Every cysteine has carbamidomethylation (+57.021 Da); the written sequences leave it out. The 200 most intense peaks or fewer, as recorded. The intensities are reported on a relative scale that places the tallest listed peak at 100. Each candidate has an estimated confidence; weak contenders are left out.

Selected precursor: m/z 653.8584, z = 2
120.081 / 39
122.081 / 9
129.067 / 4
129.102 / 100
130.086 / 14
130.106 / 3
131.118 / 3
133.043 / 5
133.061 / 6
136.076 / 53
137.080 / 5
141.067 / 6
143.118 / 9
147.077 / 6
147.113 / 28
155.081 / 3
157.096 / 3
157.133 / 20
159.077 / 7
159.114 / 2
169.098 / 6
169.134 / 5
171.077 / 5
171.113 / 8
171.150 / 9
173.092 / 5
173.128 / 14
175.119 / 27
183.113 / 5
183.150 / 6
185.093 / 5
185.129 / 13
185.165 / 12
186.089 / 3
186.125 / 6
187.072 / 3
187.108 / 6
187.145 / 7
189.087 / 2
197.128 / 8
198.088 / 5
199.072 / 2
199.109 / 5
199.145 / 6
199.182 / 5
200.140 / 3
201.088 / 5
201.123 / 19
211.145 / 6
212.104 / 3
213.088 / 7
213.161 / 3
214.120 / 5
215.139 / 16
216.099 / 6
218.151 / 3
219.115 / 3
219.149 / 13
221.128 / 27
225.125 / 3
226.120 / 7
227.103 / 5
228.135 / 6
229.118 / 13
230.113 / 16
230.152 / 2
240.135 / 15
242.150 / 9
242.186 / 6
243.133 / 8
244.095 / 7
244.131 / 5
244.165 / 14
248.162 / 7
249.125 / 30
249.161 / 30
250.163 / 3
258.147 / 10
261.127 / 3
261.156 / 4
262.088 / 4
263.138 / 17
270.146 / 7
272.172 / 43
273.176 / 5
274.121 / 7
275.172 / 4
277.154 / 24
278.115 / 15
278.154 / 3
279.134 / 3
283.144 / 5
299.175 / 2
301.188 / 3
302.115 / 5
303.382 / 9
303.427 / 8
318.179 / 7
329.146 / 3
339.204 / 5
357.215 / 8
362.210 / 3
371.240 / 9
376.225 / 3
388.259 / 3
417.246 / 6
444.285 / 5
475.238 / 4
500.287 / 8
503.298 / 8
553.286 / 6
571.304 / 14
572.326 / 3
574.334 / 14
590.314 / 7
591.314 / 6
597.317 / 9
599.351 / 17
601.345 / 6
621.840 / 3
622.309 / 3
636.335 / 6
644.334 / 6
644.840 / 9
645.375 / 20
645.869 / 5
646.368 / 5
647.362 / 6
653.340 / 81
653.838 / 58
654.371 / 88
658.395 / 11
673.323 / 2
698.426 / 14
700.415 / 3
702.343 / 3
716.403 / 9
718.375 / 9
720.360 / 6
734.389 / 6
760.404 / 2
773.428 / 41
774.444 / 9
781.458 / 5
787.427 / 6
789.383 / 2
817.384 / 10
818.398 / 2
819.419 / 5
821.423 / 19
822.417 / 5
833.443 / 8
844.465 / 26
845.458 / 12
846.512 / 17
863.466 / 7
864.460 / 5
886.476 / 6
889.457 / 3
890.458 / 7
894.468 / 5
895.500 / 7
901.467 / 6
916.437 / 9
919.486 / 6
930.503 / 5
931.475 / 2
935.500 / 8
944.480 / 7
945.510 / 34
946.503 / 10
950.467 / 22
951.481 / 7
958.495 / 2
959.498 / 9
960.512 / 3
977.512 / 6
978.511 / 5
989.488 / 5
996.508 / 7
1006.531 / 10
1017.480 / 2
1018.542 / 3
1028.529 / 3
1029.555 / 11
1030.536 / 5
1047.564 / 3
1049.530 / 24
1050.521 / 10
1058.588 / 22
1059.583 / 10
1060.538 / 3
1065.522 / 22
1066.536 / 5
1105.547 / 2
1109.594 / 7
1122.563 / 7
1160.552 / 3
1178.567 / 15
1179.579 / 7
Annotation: 120.081 -> imm F; 175.119 -> y1+; 212.104 -> internal-TAG-H2O; 214.120 -> internal-AAA; 221.128 -> a2+; 230.113 -> internal-TAG; 249.125 -> b2+; 362.210 -> b3+; 503.298 -> y5+; 574.334 -> y6+; 644.334 -> b7-H2O+; 645.375 -> y7+; 716.403 -> y8+; 773.428 -> y9+; 844.465 -> y10+; 944.480 -> b11-H2O+; 945.510 -> y11+; 1058.588 -> y12+; 1059.583 -> y12+ isotope
Top candidate: TFLTAGAAAGTVAR (prob. 0.99)
Monoisotopic mass: 1305.7041 Da
Mass error: -1.4 ppm
Residues the ladder does not order: T1-F2, G10-A13
Probable co-eluting peptide: KEVESSPFVER (2+, m/z 653.83): 258.147 -> b2+; 357.215 -> b3+; 734.389 -> y6+; 950.467 -> y8+; 1049.530 -> y9+; 1178.567 -> y10+

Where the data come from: Digestion was done with trypsin. MS/MS fragmentation: HCD.